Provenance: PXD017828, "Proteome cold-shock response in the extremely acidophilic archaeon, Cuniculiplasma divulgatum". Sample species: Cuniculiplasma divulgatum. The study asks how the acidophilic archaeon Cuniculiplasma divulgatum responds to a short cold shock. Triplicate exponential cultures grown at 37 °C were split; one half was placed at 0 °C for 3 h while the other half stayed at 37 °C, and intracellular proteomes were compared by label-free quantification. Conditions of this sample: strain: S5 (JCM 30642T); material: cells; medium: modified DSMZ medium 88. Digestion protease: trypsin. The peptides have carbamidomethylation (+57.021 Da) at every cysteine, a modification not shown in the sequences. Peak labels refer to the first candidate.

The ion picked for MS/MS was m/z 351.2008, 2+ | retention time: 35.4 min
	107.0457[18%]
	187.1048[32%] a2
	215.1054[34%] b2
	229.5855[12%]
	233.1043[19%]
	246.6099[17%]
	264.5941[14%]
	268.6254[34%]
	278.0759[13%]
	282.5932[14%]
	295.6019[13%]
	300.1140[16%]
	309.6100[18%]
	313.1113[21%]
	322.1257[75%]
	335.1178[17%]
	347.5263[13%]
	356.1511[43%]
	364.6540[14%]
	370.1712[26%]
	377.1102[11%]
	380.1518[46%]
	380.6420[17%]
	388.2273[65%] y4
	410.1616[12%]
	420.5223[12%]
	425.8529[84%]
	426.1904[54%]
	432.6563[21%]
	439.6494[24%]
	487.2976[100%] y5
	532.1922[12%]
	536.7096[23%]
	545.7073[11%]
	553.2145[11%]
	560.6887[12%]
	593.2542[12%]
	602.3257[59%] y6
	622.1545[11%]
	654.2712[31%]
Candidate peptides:
1. VDVGVGR, 98%
Formula: C29H52N10O10; Theoretical neutral mass: 700.3868 Da; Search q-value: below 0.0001; Protein match: Uncharacterized protein (CPM_0230, A0A1N5SKI5); Position in protein: 77-83; Taxon: Cuniculiplasma divulgatum; Measured neutral mass: 700.387 Da; Order not shown by the fragments: G4-R7